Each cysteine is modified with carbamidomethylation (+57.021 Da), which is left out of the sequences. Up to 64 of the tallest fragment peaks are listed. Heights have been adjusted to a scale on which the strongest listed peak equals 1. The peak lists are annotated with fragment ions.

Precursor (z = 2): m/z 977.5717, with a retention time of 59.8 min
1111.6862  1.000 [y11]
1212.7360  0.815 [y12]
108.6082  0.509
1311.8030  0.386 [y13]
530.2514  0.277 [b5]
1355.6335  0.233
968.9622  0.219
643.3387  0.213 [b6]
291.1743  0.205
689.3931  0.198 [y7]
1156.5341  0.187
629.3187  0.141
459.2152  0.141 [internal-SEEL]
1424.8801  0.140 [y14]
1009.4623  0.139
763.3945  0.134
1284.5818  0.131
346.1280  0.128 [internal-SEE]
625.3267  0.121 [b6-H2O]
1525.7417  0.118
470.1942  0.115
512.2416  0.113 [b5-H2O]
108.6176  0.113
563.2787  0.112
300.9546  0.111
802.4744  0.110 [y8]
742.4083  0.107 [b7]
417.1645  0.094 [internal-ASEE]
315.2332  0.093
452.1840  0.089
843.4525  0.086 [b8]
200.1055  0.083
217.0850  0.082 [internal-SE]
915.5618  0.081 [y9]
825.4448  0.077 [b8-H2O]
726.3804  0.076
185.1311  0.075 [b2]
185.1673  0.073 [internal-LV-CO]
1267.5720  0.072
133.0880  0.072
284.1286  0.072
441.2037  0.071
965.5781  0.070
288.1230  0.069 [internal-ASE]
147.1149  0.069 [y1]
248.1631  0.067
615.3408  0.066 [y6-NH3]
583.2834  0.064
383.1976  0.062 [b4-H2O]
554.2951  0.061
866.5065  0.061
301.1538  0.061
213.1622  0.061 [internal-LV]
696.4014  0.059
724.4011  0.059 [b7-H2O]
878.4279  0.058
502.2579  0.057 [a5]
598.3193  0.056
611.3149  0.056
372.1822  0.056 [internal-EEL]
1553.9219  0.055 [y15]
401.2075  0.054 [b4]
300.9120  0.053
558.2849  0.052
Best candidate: LASEELVTPVLIGSEVAVK - firm, 99%
Mods: none | Calculated mass: 1953.1034 Da | Precursor error: +13.0 ppm | Bond coverage: 10 of 18 | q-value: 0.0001 | Protein: Phosphate acetyltransferase (pta, A0AAW9JQK3) | Residues: 35-53 | Precursor neutral mass: 1953.129 Da | Order taken from the database: L1-A2, S3-E4, P9-V10, G13-V18

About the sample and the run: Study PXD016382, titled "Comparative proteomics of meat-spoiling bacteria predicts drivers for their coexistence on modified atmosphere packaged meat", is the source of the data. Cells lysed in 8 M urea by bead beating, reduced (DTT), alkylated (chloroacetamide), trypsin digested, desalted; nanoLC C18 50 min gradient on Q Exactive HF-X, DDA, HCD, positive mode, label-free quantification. Experimental condition: material: bacterial cells; medium: meat simulation medium; time: exponential growth phase. Protease for the digest: trypsin. Acquired on Q Exactive HF-X with HCD.